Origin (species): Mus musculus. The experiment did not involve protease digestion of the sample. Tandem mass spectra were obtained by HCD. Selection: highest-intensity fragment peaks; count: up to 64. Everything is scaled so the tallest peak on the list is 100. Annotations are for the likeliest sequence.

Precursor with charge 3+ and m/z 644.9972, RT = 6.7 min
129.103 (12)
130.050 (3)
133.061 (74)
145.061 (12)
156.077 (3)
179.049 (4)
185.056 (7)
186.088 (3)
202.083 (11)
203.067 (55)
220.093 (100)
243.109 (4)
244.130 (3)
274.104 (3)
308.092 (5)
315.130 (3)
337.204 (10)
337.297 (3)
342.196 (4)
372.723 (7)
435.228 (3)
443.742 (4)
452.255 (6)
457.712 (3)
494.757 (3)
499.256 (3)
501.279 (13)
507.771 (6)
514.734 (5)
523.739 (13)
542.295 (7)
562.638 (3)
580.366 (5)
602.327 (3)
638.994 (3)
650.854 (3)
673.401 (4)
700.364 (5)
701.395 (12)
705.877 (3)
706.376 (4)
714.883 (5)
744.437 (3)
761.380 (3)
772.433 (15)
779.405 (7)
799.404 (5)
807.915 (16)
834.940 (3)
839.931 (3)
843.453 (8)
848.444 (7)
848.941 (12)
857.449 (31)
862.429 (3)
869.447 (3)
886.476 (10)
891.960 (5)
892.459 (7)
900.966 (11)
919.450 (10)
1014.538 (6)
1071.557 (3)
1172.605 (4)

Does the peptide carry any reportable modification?
The answer is no.

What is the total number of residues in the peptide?
Its length is 18 residues.

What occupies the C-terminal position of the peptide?
Asparagine, i.e. N.

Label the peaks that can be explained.
133.061 -> y1 +N, 220.093 -> y2 +S, 761.380 -> y7, 862.429 -> y8 +T, 919.450 -> y9 +G, 501.279 -> b4, 602.327 -> b5 +T, 701.395 -> b6 +V, 772.433 -> b7 +A, 886.476 -> b8 +N, 443.742 -> b8^2+, 1014.538 -> b9 +Q, 507.771 -> b9^2+, 1071.557 -> b10 +G, 1172.605 -> b11 +T, 650.854 -> b12^2+ +K, 714.883 -> b13^2+ +Q, 779.405 -> b14^2+ +E, 807.915 -> b15^2+ +G, 857.449 -> b16^2+ +V, 900.966 -> b17^2+ +S, 202.083 -> y2-H2O, 203.067 -> y2-NH3, 342.196 -> b6-H2O^2+, 869.447 -> b8-NH3, 435.228 -> b8-NH3^2+, 499.256 -> b9-NH3^2+, 705.877 -> b13-H2O^2+, 706.376 -> b13-NH3^2+, 799.404 -> b15-NH3^2+, 848.444 -> b16-H2O^2+, 848.941 -> b16-NH3^2+, 891.960 -> b17-H2O^2+, 892.459 -> b17-NH3^2+, 673.401 -> a6, 744.437 -> a7, 638.994 -> precursor-H2O^3+, 186.088 -> internal AN, 243.109 -> internal NQ, 244.130 -> internal GVS, 315.130 -> internal QEG

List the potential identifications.
RKTDTVANQGTKQEGVSN
How sure: 0.99

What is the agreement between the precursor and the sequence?
The calculated m/z is 644.9960, so the error is +1.9 ppm.